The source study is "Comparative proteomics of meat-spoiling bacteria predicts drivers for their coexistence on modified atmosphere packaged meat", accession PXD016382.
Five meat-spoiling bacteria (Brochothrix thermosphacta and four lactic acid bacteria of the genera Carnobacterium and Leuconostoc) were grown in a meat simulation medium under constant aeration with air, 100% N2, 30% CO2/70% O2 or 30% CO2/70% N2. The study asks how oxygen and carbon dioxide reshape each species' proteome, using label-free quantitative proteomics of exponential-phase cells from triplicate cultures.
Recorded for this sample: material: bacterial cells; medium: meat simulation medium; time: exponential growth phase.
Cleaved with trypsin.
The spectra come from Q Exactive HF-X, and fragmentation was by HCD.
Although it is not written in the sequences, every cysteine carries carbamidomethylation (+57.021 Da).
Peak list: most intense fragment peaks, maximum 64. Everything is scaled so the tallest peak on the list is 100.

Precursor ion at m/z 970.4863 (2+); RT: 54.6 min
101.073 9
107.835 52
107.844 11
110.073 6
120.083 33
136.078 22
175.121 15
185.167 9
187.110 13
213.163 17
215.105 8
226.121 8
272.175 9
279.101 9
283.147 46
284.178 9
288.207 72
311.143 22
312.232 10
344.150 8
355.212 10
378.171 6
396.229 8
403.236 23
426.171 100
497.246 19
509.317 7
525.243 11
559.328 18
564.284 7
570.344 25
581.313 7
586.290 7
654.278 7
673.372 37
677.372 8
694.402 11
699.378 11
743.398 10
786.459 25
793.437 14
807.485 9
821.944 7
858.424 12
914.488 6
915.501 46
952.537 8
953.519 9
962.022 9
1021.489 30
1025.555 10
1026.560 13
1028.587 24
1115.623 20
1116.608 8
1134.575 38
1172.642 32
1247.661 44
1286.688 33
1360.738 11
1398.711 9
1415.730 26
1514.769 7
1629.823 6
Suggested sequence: FYDVENGSIEINGVDIR
Assignment confidence: 0.99
Other contenders: none in contention
Elemental formula: C85H130N22O30; Calculated mass: 1938.9323 Da; Species: Carnobacterium maltaromaticum; Precursor neutral mass: 1938.958 Da; Stretches of unproven order: F1-Y2, G13-V14
Identified fragments: 426.171 b(3), 288.207 y(2), 283.147 a(2), 915.501 y(8), 673.372 y(6), 120.083 imm(F), 1286.688 y(12), 1172.642 y(11), 1415.730 y(13), 786.459 y(7), 1028.587 y(9), 403.236 y(3), 136.078 imm(Y), 311.143 b(2), 1115.623 y(10), 497.246 a(4), 559.328 y(5), 175.121 y(1), 187.110 int(DV-28), 525.243 b(4), 279.101 int(YD), 1398.711 y(13)-17, 215.105 int(DV), 344.150 int(DVE), 378.171 int(YDV), 1629.823 y(15)
Further peaks fit a co-eluting peptide: LGQGPQIIIYDASMVAHK [z=2] - 355.212 y(3), 581.313 b(6), 694.402 b(7), 743.398 y(7), 807.485 b(8), 858.424 y(8), 1021.489 y(9), 1134.575 y(10), 1247.661 y(11), 1360.738 y(12)